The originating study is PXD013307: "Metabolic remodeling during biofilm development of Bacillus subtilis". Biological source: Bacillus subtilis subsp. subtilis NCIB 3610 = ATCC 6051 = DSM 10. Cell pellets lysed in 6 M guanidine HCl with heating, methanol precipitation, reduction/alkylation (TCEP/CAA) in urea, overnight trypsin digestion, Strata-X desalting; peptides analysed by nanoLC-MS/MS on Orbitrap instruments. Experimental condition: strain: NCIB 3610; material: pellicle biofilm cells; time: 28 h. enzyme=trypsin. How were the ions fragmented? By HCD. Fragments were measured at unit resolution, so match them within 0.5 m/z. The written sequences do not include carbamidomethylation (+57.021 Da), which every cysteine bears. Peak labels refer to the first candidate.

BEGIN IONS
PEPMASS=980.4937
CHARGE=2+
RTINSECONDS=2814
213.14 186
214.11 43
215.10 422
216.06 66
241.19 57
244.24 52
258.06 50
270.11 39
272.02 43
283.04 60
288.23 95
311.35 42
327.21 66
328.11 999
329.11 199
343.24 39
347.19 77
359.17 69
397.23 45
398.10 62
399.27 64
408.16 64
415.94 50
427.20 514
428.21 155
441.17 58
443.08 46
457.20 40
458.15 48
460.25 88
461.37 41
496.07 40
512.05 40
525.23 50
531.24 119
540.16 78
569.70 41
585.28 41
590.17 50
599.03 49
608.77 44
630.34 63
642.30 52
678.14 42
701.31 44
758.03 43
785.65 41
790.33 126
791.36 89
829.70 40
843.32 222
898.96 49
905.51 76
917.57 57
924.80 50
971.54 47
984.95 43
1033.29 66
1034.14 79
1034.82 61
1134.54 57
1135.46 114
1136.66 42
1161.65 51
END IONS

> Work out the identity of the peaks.
b3: 328.11
b4: 427.20
b2: 215.10
b4 13C: 428.21
y7: 790.33
y5: 531.24
y2: 288.23
y4: 460.25
y8: 905.51
y3: 359.17
a4: 399.27
y6: 630.34
y11: 1134.54
y2-18: 270.11

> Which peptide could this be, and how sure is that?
{"DVIVIGGGDTGADCVATALR": "99%"}

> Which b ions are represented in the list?
b2, b3 and b4.